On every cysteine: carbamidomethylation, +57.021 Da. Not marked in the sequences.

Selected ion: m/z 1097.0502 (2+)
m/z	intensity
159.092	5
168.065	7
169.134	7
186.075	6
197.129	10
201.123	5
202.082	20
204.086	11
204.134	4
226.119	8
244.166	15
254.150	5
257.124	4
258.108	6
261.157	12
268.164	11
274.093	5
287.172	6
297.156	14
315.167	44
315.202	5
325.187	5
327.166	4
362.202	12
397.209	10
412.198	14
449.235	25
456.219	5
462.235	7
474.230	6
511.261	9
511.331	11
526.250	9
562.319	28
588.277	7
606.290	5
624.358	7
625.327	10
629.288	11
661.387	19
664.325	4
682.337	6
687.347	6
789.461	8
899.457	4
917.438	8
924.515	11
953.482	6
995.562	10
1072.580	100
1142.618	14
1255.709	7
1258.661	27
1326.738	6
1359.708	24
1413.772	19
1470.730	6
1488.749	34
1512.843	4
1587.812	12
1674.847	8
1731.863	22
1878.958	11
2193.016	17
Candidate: NSLFGSVETWPWQVLSTGGK
Probability: 0.99
Chemical formula: C101H149N25O30; Precursor mass error: -2.0 ppm; Explained intensity: 62%; Cleavages seen: 15 of 19; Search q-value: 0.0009; Source protein: Heme-binding protein 1 (Hebp1, Q9R257); Protein positions: 7-26; Measured neutral mass: 2192.086 Da
Identified fragments: 204.134 = y2, 261.157 = y3, 362.202 = y4, 449.235 = y5, 562.319 = y6, 661.387 = y7, 1072.580 = y10, 1258.661 = y11, 1359.708 = y12, 1488.749 = y13, 1587.812 = y14, 1674.847 = y15, 1731.863 = y16, 1878.958 = y17, 202.082 = b2, 315.167 = b3, 462.235 = b4, 606.290 = b6, 1470.730 = y13-H2O, 297.156 = b3-H2O, 588.277 = b6-H2O, 687.347 = b7-H2O, 917.438 = b9-H2O, 287.172 = a3, 201.123 = internal-SL, 412.198 = internal-PWQ, 159.092 = imm(W)

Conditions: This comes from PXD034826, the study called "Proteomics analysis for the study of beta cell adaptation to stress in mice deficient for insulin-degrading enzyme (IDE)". The sample is from Mus musculus. Sample details: strain: NOD; material: pancreatic islets. The proteins were cleaved with trypsin. The mass spectrometer used for acquisition was timsTOF. The software merged each recognised isotope cluster into one peak at charge 1.